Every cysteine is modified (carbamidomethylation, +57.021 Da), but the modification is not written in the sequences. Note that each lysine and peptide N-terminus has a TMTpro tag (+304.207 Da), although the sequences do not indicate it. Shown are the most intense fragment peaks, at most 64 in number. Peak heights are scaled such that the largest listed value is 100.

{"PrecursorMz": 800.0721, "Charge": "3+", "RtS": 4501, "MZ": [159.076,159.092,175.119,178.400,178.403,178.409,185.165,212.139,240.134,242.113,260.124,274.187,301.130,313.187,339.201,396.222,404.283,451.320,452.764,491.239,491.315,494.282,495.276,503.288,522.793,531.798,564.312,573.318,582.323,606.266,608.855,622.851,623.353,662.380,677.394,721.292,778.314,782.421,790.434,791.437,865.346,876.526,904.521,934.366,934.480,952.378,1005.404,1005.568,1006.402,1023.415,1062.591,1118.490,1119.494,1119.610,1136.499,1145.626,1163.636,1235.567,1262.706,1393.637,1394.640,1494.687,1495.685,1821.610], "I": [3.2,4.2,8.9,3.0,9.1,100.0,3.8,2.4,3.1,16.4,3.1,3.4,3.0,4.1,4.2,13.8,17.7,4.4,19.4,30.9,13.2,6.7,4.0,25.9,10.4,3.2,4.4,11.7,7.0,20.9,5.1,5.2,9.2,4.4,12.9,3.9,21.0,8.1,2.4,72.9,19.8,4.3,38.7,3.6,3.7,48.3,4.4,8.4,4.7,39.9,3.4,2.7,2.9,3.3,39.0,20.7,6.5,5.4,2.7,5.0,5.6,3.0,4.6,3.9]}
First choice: VSWNITGTVLASSGDDGCVR, probability 0.99
Modified residues: only the fixed ones | Calculated mass: 2397.1919 Da | Taxon: Homo sapiens
Fragment assignments: internal-TG 159.076, imm. W 159.092, y1 175.119, internal-TGT-H2O 242.113, internal-TGT 260.124, y2 274.187, internal-WN 301.130, b1 404.283, y4 491.239, b2 491.315, y5 606.266, b3 677.394, y6 721.292, y7 778.314, b4 791.437, y8 865.346, a5 876.526, b5 904.521, y9-H2O 934.366, y9 952.378, y10-H2O 1005.404, b6 1005.568, y10-H2O 13C 1006.402, y10 1023.415, b7 1062.591, y11-H2O 1118.490, y11-H2O 13C 1119.494, y11 1136.499, b8-H2O 1145.626, b8 1163.636, y12 1235.567, b9 1262.706, y14 1393.637, y14 13C 1394.640, y15 1494.687, y15 13C 1495.685

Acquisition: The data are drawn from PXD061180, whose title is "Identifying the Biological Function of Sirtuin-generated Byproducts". The sample was sourced from Homo sapiens. Digest: trypsin. Data were collected with HCD fragmentation on Orbitrap Fusion Lumos.